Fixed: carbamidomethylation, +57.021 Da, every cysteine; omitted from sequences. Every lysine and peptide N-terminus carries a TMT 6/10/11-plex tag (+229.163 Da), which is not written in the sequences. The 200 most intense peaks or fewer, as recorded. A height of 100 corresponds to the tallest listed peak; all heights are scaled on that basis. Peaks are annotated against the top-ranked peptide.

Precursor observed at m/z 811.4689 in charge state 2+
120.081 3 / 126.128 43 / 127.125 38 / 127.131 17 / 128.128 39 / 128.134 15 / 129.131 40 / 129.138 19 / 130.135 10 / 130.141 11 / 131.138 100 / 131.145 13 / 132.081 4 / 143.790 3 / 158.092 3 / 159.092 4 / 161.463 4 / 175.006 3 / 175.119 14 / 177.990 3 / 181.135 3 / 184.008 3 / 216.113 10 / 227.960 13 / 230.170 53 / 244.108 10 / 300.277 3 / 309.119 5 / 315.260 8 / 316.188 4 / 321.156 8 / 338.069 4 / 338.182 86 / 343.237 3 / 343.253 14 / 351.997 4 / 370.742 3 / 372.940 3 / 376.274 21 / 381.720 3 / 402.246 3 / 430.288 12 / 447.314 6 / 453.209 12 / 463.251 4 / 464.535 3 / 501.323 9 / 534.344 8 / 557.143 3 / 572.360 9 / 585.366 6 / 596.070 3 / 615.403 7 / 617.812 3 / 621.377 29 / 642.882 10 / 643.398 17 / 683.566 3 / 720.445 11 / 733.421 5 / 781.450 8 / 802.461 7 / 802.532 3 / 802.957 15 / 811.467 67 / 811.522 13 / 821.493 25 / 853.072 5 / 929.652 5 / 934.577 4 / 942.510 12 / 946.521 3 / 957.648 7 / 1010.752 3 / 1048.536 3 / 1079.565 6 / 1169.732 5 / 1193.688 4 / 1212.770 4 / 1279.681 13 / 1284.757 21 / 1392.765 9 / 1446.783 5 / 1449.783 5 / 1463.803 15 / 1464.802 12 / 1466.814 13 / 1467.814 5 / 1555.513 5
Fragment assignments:
175.119,y1+ +R
338.182,y2+ +Y
453.209,y3+ +D
1079.565,y7+
1279.681,y9+ +SL
343.253,b1+ +L
430.288,b2+ +S
957.648,b5+ +LGK
1169.732,b7+ +PD
585.366,b7++
1284.757,b8+ +D
642.882,b8++
158.092,y1-NH3+
321.156,y2-NH3+
315.260,a1+
929.652,a5+
802.461,p-H2O++
802.957,p-NH3++
811.467,p++
615.403,internal SLGK
230.170,tag ion
126.128,reporter ion
127.125,reporter ion
127.131,reporter ion
128.128,reporter ion
128.134,reporter ion
129.131,reporter ion
129.138,reporter ion
130.135,reporter ion
130.141,reporter ion
131.138,reporter ion
131.145,reporter ion
Best hit: LSLGKPDDYR (high)
PTMs: only the fixed ones | Formula: C67[13C]8H122N16[15N]2O21 | Monoisotopic mass: 1620.9241 Da | Matched intensity: 65% | Bond coverage: 7 of 9 | Organism: Drosophila melanogaster | Observed mass: 1620.923 Da

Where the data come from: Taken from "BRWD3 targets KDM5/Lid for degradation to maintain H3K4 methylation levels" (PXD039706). The biological source of the sample is Drosophila melanogaster. The study asks how the Cul4-DDB1 substrate receptor BRWD3 controls H3K4 methylation in Drosophila. Anti-HA immunoprecipitates from embryos expressing BRWD3-HA and from Oregon-R control embryos (three biological replicates each) were TMT-labelled, pooled and analysed together to find BRWD3 interactors. Experimental condition: material: embryos; time: 18-24 h after egg laying; extract: anti-HA immunoprecipitation; mixed conditions: BRWD3-HA IP and Oregon-R control IP, 3 replicates each. The digest was prepared with trypsin. Which instrument and fragmentation? Orbitrap Fusion and HCD.